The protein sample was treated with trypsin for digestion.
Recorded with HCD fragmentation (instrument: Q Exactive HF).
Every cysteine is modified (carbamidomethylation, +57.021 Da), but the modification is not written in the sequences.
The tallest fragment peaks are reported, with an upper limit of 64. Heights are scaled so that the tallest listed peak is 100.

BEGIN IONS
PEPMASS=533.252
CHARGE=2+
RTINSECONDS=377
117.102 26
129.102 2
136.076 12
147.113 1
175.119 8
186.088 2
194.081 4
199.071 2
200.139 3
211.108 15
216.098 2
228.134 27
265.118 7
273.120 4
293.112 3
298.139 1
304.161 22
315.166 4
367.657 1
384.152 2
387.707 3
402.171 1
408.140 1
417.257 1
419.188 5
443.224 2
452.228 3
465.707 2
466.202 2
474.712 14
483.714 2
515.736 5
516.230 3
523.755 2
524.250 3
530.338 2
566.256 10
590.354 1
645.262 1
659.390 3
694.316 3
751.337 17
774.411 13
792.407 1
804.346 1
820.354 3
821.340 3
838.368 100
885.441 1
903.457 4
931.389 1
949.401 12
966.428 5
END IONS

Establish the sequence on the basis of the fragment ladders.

Precursor m/z 533.252 at 2+ works out to 1064.489 Da neutral mass.

y fragments, read from the C-terminus, starting with one water and one proton (19.018):
y1 175.119: +156.101 = R
y2 304.161: +129.042 = E
y3 419.188: +115.027 = D
y4 566.256: +147.068 = F
y5 694.316: +128.060 = Q
y6 751.337: +57.021 = G
y7 838.368: +87.031 = S
y8 966.428: +128.060 = Q
MH+ minus the last y ion: 99.07 = V

b series, read from the N-terminus, beginning at a proton (1.007):
b2 228.134: +227.127 = a gap that may be A + R, or L/I + N, or Q + V (this step gives no order)
b3 315.166: +87.032 = S

Result: VQSGQFDER, 1064.489 Da (calculated).

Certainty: very high, 99%
Annotation:
y7: 838.37
b2: 228.13
y2: 304.16
y6: 751.34
b2-NH3: 211.11
y8-H2O++: 474.71
y8-NH3: 949.40
y4: 566.26
y1: 175.12
y3: 419.19
y8: 966.43
internal-QSG: 273.12
b3: 315.17
a2: 200.14
y7-H2O: 820.35
y7-NH3: 821.34
parent-H2O++: 524.25
y5: 694.32
y8++: 483.71
internal-QS: 216.10
internal-GQ: 186.09
y6-NH3++: 367.66
b3-NH3: 298.14
Probable co-eluting peptide: YEDEINKR/2 at m/z 533.76, with b2 293.11, b3 408.14, y3 417.26, y4 530.34, y6 774.41, y7 903.46